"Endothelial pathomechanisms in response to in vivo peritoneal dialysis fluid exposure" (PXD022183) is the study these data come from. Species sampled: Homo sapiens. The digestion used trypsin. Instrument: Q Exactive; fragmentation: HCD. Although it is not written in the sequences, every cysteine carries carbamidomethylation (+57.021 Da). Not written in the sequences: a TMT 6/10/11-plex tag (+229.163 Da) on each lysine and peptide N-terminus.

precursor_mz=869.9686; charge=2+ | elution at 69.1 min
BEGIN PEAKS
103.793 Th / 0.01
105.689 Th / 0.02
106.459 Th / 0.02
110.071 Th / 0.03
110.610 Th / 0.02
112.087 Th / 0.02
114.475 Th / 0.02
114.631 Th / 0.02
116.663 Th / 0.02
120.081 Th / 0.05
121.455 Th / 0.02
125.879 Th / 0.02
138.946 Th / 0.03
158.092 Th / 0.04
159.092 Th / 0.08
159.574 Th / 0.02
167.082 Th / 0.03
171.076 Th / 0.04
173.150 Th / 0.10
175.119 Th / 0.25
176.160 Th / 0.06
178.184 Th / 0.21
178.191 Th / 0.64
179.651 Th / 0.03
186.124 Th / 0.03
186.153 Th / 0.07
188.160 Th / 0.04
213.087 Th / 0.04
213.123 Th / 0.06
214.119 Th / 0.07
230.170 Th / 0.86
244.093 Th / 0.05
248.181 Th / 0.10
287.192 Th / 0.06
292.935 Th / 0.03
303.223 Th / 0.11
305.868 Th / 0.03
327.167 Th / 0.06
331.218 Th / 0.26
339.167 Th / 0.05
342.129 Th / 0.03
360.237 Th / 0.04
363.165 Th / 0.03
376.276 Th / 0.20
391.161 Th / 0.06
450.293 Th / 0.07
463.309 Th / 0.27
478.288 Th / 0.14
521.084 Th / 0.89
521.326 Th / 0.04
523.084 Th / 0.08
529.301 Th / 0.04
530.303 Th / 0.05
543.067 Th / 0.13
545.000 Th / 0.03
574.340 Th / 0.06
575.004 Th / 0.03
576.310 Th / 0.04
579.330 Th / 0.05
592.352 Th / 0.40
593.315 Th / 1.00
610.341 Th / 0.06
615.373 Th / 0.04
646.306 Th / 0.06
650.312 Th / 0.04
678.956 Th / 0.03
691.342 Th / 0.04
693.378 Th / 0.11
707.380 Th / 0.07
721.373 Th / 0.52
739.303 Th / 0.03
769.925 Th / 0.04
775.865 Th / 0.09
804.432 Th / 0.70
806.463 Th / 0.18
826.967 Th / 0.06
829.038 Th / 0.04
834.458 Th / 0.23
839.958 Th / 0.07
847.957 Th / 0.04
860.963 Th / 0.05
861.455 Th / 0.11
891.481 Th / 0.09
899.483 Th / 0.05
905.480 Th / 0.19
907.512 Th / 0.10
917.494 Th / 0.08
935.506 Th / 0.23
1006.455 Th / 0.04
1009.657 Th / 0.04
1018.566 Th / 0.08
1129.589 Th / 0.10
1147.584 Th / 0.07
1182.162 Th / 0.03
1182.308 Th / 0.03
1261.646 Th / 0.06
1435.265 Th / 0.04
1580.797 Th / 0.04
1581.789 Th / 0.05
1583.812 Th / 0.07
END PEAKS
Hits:
#1 TFDQLTPDESK, probability 0.99
PTMs: only the fixed ones; Elemental formula: C71[13C]8H125N15[15N]2O26; Error: +2.1 ppm; Intensity explained: 56%; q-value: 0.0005; Organism: Homo sapiens; Observed mass: 1737.923 Da
Labelled peaks: 376.276 y(1) | 463.309 y(2) | 592.352 y(3) | 707.380 y(4) | 804.432 y(5) | 905.480 y(6) | 1018.566 y(7) | 1261.646 y(9) | 331.218 b(1) | 478.288 b(2) | 593.315 b(3) | 721.373 b(4) | 834.458 b(5) | 935.506 b(6) | 1147.584 b(8) | 574.340 y(3)-H2O | 917.494 b(6)-H2O | 303.223 a(1) | 450.293 a(2) | 693.378 a(4) | 806.463 a(5) | 907.512 a(6) | 860.963 p-H2O(2+) | 861.455 p-NH3(2+) | 213.087 PD internal | 244.093 DQ internal | 342.129 PDE internal | 391.161 FDQ internal | 120.081 imm. F | 230.170 intact tag